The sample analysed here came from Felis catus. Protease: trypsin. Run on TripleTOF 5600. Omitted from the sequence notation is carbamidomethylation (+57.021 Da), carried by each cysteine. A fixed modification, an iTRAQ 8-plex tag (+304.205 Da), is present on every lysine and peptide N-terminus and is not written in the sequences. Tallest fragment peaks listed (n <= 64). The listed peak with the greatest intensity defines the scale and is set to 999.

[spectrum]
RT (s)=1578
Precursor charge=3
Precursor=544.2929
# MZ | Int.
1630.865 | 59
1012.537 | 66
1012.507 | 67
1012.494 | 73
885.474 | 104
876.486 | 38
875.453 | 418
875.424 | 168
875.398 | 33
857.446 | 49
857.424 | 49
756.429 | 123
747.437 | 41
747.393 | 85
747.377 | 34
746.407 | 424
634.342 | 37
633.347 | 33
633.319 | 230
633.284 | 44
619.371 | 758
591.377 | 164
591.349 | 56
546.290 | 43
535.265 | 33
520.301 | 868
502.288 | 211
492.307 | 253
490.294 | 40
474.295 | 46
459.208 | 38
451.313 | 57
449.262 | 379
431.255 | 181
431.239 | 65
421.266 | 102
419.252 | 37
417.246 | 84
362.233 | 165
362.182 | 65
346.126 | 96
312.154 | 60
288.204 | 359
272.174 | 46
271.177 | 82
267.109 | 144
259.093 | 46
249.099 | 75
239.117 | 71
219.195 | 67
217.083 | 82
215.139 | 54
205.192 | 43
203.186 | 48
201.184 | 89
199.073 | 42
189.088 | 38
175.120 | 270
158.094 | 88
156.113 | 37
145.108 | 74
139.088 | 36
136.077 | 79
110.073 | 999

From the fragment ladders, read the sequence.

The 3+ precursor ion, m/z 544.2929, has neutral mass 1629.857 Da.

From a start of water plus a proton (19.018), the y ions read from the C-terminal end:
y1 175.120: +156.102 = R
y2 288.204: +113.084 = L/I
y3 417.246: +129.042 = E
y4 546.290: +129.044 = E
y5 633.319: +87.029 = S
y6 746.407: +113.088 = L/I
y7 875.453: +129.046 = E
y8 1012.507: +137.054 = H
Between the last y ion and the whole peptide (MH+): 618.36 = a gap consistent with Q + W, after taking off the terminal +304.21

b ladder (N-terminus first), start = proton (1.007):
b1 362.233: +361.226 = G with the terminal +304.21
b2 449.262: +87.029 = S
b3 520.301: +71.039 = A
b4 619.371: +99.070 = V
b5 756.429: +137.058 = H
b6 885.474: +129.045 = E

Calculated mass 1629.863 Da; matched peptide GSAVHELSEELR. The ladders do not distinguish L from I.

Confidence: very strong
Ions assigned:
110.07  imm H
158.09  y1-NH3
175.12  y1
189.09  internal-SE-CO
199.07  internal-SE-H2O
217.08  internal-SE
249.10  internal-HE-H2O
259.09  internal-EE
267.11  internal-HE
271.18  y2-NH3
288.20  y2
346.13  internal-SEE
362.23  b1
417.25  y3
421.27  a2
431.26  b2-H2O
449.26  b2
459.21  internal-ELSE
492.31  a3
502.29  b3-H2O
520.30  b3
546.29  y4
591.38  a4
619.37  b4
633.32  y5
746.41  y6
756.43  b5
857.45  y7-H2O
875.45  y7
885.47  b6
1012.51  y8
1630.87  parent